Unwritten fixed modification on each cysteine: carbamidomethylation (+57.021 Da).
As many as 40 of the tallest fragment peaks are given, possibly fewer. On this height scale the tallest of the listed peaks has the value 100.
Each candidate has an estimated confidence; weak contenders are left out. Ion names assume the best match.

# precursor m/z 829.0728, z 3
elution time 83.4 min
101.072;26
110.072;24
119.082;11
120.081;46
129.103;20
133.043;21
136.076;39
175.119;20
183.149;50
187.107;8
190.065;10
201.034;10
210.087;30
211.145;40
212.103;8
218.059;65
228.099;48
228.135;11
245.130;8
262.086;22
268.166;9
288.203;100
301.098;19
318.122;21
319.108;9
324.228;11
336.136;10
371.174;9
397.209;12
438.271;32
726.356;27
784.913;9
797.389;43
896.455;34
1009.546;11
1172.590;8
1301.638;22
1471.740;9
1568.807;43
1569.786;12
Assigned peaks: y1 +R = 175.119, y2 +I = 288.203, y6 = 726.356, y7 +A = 797.389, y8 +V = 896.455, y9 +L = 1009.546, y10 +Y = 1172.590, y11 +E = 1301.638, y13 +GL = 1471.740, y14 +P = 1568.807, y14(2+) = 784.913, b2 +GC = 218.059, b3 +T = 319.108, b3-18 = 301.098, a2 = 190.065, int. PI-28 = 183.149, int. PI = 211.145, int. NP = 212.103, int. LN = 228.135, int. CT = 262.086, int. PGL = 268.166, int. PIL = 324.228, int. CPI = 371.174, int. PGLE = 397.209, int. PILN = 438.271, imm. H = 110.072, imm. C(cam) = 133.043, imm. Y = 136.076
Candidate: GCTCPILNPGLEYLVAGHEDIR picked at isotope +1, probability 0.90
Modified residues: only the fixed ones; Formula: C107H170N30O34S2; Calculated mass: 2483.1937 Da; Source protein: Netrin-4 (NTN4, Q9HB63); Location: 575-596; Observed mass: 2484.197 Da (M+1 peak); Order taken from the database: G1-C2, C4-N8, G10-L11, G17-D20

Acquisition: Species: Homo sapiens. Enzyme: trypsin. The peptide ions were fragmented by HCD.